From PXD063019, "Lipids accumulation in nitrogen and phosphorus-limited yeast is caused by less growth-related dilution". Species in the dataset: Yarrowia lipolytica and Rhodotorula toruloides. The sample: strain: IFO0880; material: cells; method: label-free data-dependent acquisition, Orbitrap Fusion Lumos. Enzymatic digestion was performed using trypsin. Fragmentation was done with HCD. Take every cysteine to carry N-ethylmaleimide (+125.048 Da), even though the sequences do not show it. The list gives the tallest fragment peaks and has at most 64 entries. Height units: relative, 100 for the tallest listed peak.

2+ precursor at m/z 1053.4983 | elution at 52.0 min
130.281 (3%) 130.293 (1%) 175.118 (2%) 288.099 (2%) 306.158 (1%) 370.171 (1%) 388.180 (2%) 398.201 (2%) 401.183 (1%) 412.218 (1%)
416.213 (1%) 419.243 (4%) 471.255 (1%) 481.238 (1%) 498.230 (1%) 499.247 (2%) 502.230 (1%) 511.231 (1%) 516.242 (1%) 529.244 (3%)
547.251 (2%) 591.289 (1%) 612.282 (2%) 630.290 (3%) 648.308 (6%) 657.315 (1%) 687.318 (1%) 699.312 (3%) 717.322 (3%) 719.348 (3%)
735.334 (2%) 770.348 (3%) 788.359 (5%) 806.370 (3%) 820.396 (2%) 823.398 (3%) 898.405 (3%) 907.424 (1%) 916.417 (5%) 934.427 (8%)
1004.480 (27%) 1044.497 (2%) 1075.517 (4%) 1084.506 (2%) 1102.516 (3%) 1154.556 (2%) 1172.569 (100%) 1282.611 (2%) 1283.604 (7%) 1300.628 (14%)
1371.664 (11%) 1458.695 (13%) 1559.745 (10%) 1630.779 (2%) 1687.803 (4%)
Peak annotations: y1 +R = 175.12, y2 +M = 306.16, y3 +L = 419.24, y5 +GD = 591.29, y7 +AG = 719.35, y8 +T = 820.40, y9 +S = 907.42, y10 +P = 1004.48, y11 +A = 1075.52, y12 +P = 1172.57, y13 +Q = 1300.63, y14 +A = 1371.66, y16 +TS = 1559.75, y17 +A = 1630.78, y18 +G = 1687.80, b6 = 547.25, b8 +TS = 735.33, b9 +A = 806.37, b10 +Q = 934.43, b12 +PA = 1102.52, b16 = 1458.70, y12-H2O = 1154.56, y13-H2O = 1282.61, y13-NH3 = 1283.60, b3-H2O = 288.10, b4-H2O = 401.18, b6-H2O = 529.24, b7-H2O = 630.29, b8-H2O = 717.32, b9-H2O = 788.36, b10-H2O = 916.42, b12-H2O = 1084.51, precursor-H2O++ = 1044.50, internal-TSAQ = 388.18
Likeliest peptide: MSSLGATSAQPAPSTAGGDLMR [very strong, 99%]
Molecular formula: C85H144N26O32S2
Error: -2.9 ppm
Backbone bonds with an ion: 16 of 21
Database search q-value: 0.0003
Observed mass: 2104.982 Da